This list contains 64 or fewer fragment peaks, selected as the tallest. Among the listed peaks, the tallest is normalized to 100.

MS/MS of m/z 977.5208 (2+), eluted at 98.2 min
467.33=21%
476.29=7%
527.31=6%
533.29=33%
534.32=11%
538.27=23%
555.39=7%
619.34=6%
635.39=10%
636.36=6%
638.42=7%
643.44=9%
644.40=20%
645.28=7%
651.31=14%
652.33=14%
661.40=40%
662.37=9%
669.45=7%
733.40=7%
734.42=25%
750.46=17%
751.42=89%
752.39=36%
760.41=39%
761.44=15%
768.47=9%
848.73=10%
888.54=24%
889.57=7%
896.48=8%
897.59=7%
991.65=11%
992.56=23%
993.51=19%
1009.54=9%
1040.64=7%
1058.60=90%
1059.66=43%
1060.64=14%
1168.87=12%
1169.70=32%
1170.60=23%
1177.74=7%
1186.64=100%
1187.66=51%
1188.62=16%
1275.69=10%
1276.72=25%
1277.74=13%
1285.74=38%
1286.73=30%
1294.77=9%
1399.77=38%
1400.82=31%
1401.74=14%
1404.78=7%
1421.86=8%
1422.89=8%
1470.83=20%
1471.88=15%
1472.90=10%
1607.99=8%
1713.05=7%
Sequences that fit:
#1 QLNQANVQLGQVQGELSK, 99%
Elemental formula: C82H140N26O29; Theoretical neutral mass: 1953.0280 Da; Explained intensity: 83%; Bond coverage: 12 of 17; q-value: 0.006; From protein: Microtubule binding protein (Bd1167, Q6MNS1); Residues: 244-261; Neutral mass: 1953.027 Da
Marked peaks: 1186.64 = y(11); 1058.60 = y(10); 751.42 = b(7)-NH3; 1187.66 = y(11) iso1; 1059.66 = y(10) iso1; 661.40 = y(6); 760.41 = y(7); 1399.77 = y(13); 1285.74 = y(12); 752.39 = b(7)-NH3 iso1; 533.29 = y(5); 1400.82 = y(13) iso1; 1286.73 = y(12) iso1; 1276.72 = b(12)-NH3; 888.54 = y(8); 992.56 = b(9)-NH3; 538.27 = b(5)-NH3; 467.33 = b(4)-NH3; 1470.83 = y(14); 644.40 = y(6)-NH3; 993.51 = b(9)-NH3 iso1; 750.46 = b(7)-H2O; 761.44 = y(7) iso1; 1471.88 = y(14) iso1; 652.33 = b(6)-NH3; 651.31 = b(6)-H2O; 1277.74 = b(12)-NH3 iso1; 534.32 = y(5) iso1; 991.65 = b(9)-H2O; 1275.69 = b(12)-H2O; 643.44 = y(12)++ or y(6)-H2O; 662.37 = y(6) iso1; 1009.54 = b(9); 768.47 = b(7); 1421.86 = b(13); 896.48 = b(8); 1422.89 = b(13) iso1; 889.57 = y(8) iso1; 1404.78 = b(13)-NH3; 1040.64 = y(10)-H2O; 1713.05 = y(16); 669.45 = b(6); 1177.74 = b(11)-NH3; 645.28 = y(6)-NH3 iso1; 476.29 = y(4); 555.39 = b(5); 527.31 = a(5)

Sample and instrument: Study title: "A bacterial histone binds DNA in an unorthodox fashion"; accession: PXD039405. Sample conditions: organism: Bdellovibrio bacteriovorus; material: cells; extract: sucrose gradient top fraction (soluble cytosolic proteins); method: LTQ Orbitrap Velos, CID, 120 min stepped gradient. Protease: trypsin. The method of fragmentation was CID. Fragment masses are of low resolution, good to about 0.5 m/z.